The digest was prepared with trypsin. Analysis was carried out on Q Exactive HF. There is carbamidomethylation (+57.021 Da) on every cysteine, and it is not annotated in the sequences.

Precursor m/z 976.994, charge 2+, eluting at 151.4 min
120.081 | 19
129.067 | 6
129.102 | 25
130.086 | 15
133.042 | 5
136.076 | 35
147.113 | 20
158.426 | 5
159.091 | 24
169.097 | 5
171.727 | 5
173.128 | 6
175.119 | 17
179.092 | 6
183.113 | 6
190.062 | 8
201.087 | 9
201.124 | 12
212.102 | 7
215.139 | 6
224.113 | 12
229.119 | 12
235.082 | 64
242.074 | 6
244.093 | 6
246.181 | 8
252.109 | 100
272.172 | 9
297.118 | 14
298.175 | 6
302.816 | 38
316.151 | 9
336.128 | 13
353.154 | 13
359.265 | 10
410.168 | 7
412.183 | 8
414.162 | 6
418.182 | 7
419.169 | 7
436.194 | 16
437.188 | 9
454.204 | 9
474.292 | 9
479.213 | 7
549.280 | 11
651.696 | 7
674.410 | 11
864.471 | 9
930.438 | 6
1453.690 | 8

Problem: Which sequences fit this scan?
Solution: NHTTIFSEWYSLDLVK (confidence 99%)

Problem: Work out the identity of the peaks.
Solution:
ion	m/z
y1	147.113
y2	246.181
y3	359.265
y4	474.292
y6	674.410
b2	252.109
b3	353.154
b4	454.204
b8	930.438
y1-H2O	129.102
y1-NH3	130.086
b2-NH3	235.082
b3-NH3	336.128
b4-H2O	436.194
b5-H2O	549.280
a2	224.113
internal SL-CO	173.128
internal SL-H2O	183.113
internal SL	201.124
internal TI	215.139
internal LD	229.119
internal SLD	316.151
internal YSLD	479.213
F immonium	120.081
Y immonium	136.076
W immonium	159.091

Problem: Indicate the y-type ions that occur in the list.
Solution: y1, y2, y3, y4 and y6.

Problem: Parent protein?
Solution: Succinate dehydrogenase flavoprotein subunit (sdhA, B4ESQ7, Proteus mirabilis), residues 156 to 171.

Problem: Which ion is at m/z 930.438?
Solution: m/z 930.438 is identified as b8, representing the first 8 residues (NHTTIFSE), charge 1+.